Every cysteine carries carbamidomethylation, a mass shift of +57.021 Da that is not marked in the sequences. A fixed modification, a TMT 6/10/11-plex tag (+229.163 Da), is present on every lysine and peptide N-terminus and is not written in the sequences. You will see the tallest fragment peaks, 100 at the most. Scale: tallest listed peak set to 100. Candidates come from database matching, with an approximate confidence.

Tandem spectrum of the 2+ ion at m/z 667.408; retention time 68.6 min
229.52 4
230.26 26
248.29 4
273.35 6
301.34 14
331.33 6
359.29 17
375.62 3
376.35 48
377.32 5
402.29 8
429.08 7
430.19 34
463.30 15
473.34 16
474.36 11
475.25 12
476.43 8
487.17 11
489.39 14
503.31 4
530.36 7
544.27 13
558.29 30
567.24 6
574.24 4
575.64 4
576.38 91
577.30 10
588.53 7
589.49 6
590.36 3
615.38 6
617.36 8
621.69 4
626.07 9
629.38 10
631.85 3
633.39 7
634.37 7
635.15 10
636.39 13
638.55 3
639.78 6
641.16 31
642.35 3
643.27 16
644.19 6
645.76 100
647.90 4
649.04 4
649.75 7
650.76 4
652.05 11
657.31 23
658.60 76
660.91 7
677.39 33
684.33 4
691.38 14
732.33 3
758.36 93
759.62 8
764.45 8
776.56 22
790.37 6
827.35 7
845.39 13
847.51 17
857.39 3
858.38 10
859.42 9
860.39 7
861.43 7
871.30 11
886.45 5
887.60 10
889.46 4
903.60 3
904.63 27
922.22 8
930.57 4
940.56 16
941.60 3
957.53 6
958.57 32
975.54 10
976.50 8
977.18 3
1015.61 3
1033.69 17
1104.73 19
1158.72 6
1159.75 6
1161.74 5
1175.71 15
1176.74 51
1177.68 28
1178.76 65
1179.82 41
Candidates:
#1 AEQVTSIK [99%]
Modifications: only the fixed ones; Elemental formula: C53[13C]8H106N12[15N]2O18; Theoretical neutral mass: 1332.8019 Da; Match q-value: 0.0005; Organism: Paratrimastix pyriformis; Measured neutral mass: 1332.801 Da; Order not fixed by the main ion series: none
Fragment assignments: b5 at 758.36, y3 at 576.38, p-H2O^2 at 658.60, y1 at 376.35, b2 at 430.19, y4 at 677.39, b7 at 958.57, b3 at 558.29, y6 at 904.63, b4 at 657.31, y5 at 776.56, y7 at 1033.69, y1-NH3 at 359.29, b7-H2O at 940.56, y2 at 489.39, b1 at 301.34, b6 at 845.39, y3 isotope at 577.30, a4 at 629.38, a2 at 402.29, b6-H2O at 827.35, a3 at 530.36, y6-H2O at 886.45, y1 isotope at 377.32, a7 at 930.57, y7-H2O at 1015.61

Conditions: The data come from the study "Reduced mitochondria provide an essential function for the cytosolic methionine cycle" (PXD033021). The sample was sourced from Paratrimastix pyriformis. The sample: material: cells; tmt channels: differential centrifugation subcellular fractions (LOPIT). The digest was prepared with trypsin. The fragmentation method was CID, and the measurements were made on Orbitrap Fusion. Low-resolution MS/MS; allow 0.5 m/z on fragment masses.